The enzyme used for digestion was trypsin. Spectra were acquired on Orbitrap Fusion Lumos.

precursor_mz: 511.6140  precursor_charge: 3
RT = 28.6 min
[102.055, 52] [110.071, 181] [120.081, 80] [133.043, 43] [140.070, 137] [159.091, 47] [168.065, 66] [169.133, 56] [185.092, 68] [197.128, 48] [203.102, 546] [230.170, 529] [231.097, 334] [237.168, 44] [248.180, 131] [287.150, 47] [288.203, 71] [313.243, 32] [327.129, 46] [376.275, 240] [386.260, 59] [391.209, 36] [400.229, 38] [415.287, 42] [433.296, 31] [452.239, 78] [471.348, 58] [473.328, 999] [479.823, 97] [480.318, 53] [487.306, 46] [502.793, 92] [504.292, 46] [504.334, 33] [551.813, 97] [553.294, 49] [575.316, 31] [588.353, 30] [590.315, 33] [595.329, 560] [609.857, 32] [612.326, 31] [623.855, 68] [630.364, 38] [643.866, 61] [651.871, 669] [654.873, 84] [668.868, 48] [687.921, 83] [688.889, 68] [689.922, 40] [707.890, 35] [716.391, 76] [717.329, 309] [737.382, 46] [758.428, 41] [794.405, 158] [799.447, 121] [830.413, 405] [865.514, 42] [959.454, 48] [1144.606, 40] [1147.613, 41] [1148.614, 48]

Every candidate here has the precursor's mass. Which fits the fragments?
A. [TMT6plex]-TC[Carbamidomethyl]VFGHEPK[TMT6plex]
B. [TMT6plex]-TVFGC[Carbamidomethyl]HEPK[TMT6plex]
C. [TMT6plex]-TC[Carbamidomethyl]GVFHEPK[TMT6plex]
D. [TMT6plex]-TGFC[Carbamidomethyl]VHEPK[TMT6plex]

A ([TMT6plex]-TC[Carbamidomethyl]VFGHEPK[TMT6plex]). The b and y ion matches total 6 for A, 4 for B, 4 for C and 4 for D.

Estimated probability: 98%
Ions assigned: y2 at 473.33, cleaved tag at 230.17, y1 at 376.28, imm H at 110.07, b5 at 794.41, imm F at 120.08, imm E at 102.06, b4 at 737.38, y2^2+ at 237.17, imm C(cam) at 133.04, b3 at 590.32